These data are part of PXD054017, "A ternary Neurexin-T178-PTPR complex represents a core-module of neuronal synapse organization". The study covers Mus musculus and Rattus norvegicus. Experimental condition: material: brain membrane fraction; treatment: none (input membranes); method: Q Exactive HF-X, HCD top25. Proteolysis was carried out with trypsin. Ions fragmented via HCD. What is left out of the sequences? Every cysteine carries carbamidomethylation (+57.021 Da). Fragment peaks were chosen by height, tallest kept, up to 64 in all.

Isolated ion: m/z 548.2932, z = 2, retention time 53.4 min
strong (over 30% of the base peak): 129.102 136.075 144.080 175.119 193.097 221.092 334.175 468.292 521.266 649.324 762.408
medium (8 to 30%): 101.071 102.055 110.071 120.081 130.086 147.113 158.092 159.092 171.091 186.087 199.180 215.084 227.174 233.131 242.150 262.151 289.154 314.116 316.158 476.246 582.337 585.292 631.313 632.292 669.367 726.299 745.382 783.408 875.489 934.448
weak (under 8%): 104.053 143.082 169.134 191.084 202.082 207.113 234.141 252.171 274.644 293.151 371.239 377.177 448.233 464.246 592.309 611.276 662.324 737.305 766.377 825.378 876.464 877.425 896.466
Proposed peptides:
1. GYLLQGSTTR | 0.99
Theoretical neutral mass: 1094.5720 Da; Precursor error: -0.2 ppm; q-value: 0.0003; Observed mass: 1094.572 Da; Order taken from the database: G1-Y2, S7-T9
Annotation:
- y1, 175.12
- y4, 464.25
- y5, 521.27
- y6, 649.32
- y7, 762.41
- y8, 875.49
- b2, 221.09
- b3, 334.18
- y1-17, 158.09
- y6-18, 631.31
- y6-17, 632.29
- y7-17, 745.38
- a2, 193.10
- int(QG), 186.09
- int(LL-28), 199.18
- int(LL), 227.17
- int(LQ), 242.15
- immonium Q, 101.07
- immonium Y, 136.08